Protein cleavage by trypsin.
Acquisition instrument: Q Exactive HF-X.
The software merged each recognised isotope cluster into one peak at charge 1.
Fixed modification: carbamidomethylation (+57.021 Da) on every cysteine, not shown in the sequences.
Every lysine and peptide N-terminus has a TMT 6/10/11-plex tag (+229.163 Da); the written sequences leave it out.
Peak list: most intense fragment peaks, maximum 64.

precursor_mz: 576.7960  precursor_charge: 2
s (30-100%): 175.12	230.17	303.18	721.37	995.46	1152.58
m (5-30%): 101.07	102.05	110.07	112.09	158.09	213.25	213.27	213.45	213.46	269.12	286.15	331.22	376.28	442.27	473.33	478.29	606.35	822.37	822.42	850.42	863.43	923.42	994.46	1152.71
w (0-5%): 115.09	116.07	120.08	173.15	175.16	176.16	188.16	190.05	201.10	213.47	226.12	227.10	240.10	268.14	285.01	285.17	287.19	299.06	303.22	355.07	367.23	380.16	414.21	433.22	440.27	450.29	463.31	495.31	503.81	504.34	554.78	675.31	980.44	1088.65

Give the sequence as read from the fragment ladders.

For precursor m/z 576.7960 and charge 2+: neutral mass 1151.577 Da.

y ladder, read from the C-terminal end, beginning with water plus a proton (19.018):
y1 175.12: +156.10 = R
y2 303.18: +128.06 = Q
y 675.31: +372.13 = an open gap
y 822.37: +147.06 = F
From the last y ion to the intact peptide (MH+): 330.21 = T with the terminal +229.16

The b series goes from the N-terminus, and its starting value is a proton (1.007):
b1 331.22: +330.21 = T with the terminal +229.16
b2 478.29: +147.07 = F
b3 606.35: +128.06 = Q
b4 721.37: +115.02 = D
b5 850.42: +129.05 = E
Gap between the last b ion and the whole peptide (MH+, less water): 284.15 = a gap (could be Q + R, in either order)

For the matched peptide, TFQDEQR, the calculated mass is 1151.577 Da.

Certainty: near certain, 98%
Annotated peaks: 101.07 imm. Q, 102.05 imm. E, 112.09 imm. R-NH3, 120.08 imm. F, 158.09 y(1)-NH3, 175.12 y(1), 230.17 whole tag, 285.17 y(2)-H2O, 286.15 y(2)-NH3, 303.18 y(2), 303.22 a(1), 331.22 b(1), 414.21 y(3)-H2O, 450.29 a(2), 478.29 b(2), 606.35 b(3), 675.31 y(5), 721.37 b(4), 822.37 y(6), 822.42 a(5), 850.42 b(5), 1152.58 p